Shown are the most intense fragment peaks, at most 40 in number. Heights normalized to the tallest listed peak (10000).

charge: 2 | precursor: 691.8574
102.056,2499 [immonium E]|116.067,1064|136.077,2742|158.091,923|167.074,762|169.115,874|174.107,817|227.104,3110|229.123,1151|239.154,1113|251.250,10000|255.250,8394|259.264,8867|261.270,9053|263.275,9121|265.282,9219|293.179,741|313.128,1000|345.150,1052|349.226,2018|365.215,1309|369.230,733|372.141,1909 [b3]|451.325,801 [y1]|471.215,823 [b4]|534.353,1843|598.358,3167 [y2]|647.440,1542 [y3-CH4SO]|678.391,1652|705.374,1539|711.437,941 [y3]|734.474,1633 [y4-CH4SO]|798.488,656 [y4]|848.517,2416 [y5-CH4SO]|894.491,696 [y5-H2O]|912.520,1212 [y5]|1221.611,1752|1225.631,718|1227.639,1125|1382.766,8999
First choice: (ac)-AEEVNSLM(ox)K(tmtpro) - fairly confident
Formula: C52[13C]7H100N12[15N]2O21S

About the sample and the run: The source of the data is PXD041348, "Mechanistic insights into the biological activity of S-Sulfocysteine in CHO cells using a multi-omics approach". The specimen is from Cricetulus griseus. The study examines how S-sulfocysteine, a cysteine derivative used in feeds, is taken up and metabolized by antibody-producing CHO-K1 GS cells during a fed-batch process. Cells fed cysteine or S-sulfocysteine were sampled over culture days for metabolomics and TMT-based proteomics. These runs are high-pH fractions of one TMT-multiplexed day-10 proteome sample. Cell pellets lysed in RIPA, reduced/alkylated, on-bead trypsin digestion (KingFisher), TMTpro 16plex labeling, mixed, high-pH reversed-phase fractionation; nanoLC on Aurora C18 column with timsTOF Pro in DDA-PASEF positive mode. The sample: run type: fraction series; strain: CHO-K1 GS; material: cells; extract: tryptic peptides, high pH reversed-phase fraction; fraction: fraction 1. Digest: trypsin. The spectra were recorded on timsTOF Pro.